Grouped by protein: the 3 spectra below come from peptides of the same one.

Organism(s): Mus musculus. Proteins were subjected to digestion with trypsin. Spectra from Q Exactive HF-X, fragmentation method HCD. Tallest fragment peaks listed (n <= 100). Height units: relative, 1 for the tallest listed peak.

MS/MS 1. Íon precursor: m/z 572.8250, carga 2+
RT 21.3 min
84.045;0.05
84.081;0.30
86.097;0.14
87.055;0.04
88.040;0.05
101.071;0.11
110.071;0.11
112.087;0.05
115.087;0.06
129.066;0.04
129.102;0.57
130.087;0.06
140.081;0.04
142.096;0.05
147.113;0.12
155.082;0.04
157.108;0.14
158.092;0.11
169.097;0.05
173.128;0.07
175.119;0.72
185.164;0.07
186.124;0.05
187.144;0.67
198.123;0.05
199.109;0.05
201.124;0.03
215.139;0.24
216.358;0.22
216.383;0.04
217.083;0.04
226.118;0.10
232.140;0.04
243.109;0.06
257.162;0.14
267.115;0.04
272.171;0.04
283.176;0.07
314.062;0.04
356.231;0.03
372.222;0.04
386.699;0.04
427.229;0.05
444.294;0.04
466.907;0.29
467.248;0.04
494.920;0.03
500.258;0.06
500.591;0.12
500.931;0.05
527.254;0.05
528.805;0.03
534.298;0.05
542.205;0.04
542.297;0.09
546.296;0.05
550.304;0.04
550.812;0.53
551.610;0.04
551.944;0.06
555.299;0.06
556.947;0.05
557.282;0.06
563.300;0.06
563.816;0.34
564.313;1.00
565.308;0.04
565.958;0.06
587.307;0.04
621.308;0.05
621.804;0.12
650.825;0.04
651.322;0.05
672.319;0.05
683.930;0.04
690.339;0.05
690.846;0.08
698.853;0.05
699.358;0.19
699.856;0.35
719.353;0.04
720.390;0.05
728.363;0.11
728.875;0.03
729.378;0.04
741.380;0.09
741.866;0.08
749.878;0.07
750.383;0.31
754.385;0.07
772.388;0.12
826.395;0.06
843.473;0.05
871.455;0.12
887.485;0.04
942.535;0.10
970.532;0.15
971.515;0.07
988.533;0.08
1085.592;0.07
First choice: RTTNTPTVVR
How sure: 95%
Lower-ranked matches: none
Identified fragments: 87.055: immonium N, 112.087: immonium R-NH3, 157.108: y1-H2O, 158.092: y1-NH3, 175.119: y1, 257.162: y2-NH3, 356.231: y3-NH3, 386.699: b7^2, 427.229: b8-H2O^2, 563.816: p-H2O^2, 564.313: p-NH3^2, 754.385: b7-H2O, 772.388: b7, 871.455: b8, 887.485: y8, 970.532: b9, 971.515: y9-NH3, 988.533: y9

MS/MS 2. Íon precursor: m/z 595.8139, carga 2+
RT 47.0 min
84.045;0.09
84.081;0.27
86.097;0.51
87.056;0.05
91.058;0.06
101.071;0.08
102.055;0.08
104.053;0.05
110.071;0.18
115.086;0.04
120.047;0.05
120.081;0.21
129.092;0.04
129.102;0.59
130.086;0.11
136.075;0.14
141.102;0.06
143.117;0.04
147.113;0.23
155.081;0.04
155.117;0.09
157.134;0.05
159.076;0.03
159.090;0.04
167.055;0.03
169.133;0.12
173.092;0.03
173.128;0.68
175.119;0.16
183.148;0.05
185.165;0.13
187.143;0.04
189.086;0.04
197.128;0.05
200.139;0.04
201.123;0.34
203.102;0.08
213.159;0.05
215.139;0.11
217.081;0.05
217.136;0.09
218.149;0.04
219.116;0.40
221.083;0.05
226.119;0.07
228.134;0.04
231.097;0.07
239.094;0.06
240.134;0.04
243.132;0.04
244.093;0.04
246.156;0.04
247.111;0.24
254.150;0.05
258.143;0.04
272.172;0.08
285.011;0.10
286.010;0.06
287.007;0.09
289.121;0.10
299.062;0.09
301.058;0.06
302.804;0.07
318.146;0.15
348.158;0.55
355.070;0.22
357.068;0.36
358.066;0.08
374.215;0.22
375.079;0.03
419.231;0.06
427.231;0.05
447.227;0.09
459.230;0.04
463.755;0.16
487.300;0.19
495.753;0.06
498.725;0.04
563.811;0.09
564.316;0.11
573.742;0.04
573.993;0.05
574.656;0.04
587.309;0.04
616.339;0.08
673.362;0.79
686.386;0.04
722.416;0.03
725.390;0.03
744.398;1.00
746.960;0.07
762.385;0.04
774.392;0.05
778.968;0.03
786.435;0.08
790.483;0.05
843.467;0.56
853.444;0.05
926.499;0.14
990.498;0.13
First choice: SIM[Oxidation]VAGELGAAR
How sure: 99%
Lower-ranked matches: none
Identified fragments: 84.045: immonium E-H2O, 86.097: immonium L/I, 102.055: immonium E, 104.053: immonium M, 173.128: a2, 175.119: y1, 201.123: b2, 215.139: int(EL-CO), 219.116: int(M[Oxidation]V-CO), 228.134: int(VAG), 243.132: int(EL), 246.156: y2, 247.111: int(M[Oxidation]V), 318.146: int(M[Oxidation]VA), 348.158: b3, 374.215: y4, 419.231: a4, 447.227: b4, 463.755: y10-CH4SO^2, 487.300: y5, 495.753: y10^2, 563.811: p-CH4SO^2, 564.316: p-CH4SO^2 13C, 616.339: y6, 673.362: y7, 744.398: y8, 843.467: y9, 926.499: y10-CH4SO, 990.498: y10

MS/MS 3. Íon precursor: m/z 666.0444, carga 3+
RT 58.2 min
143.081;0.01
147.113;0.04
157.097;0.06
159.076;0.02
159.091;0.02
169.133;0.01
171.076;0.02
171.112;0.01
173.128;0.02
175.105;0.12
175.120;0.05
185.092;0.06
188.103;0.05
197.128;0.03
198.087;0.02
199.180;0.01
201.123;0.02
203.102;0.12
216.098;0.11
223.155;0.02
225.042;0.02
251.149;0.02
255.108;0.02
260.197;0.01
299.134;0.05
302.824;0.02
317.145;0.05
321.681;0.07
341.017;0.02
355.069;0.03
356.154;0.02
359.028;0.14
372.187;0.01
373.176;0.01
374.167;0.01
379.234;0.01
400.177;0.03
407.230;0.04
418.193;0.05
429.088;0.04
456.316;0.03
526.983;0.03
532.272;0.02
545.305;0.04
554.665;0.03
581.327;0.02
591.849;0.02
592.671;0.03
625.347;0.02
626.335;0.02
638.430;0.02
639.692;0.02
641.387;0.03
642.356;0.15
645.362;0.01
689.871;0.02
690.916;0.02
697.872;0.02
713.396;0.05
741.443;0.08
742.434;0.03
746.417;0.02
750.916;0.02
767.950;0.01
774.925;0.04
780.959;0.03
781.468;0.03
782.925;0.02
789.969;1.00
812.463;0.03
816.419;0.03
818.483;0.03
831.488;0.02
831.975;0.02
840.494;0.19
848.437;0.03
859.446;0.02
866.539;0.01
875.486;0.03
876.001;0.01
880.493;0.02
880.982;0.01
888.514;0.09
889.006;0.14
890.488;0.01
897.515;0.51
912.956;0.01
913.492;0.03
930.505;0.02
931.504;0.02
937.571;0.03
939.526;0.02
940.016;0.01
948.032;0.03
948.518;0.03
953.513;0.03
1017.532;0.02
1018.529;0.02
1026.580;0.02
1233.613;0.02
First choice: TTNTPTVVRITVAPGALER
How sure: 99%
Lower-ranked matches: none
Identified fragments: 171.112: int(VA), 173.128: int(TV-CO), 175.105: a2, 175.120: y1, 185.092: b2-H2O, 188.103: int(TN-CO), 198.087: int(TN-H2O), 201.123: int(TV), 203.102: b2, 216.098: int(TN), 299.134: b3-H2O, 317.145: b3, 321.681: y6^2, 400.177: b4-H2O, 418.193: b4, 545.305: y5, 591.849: y11^2, 641.387: y12^2, 642.356: y6, 690.916: y13^2, 713.396: y7, 741.443: y14^2, 746.417: b15-NH3^2, 780.959: y15-H2O^2, 781.468: y15-H2O^2 13C, 789.969: y15^2, 812.463: y8, 831.488: y16-H2O^2, 831.975: y16-NH3^2, 840.494: y16^2, 888.514: y17-H2O^2, 889.006: y17-NH3^2, 897.515: y17^2, 939.526: y18-NH3^2, 948.032: y18^2, 953.513: b9-NH3

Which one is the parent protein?
Host cell factor 1 (Hcfc1, Q61191).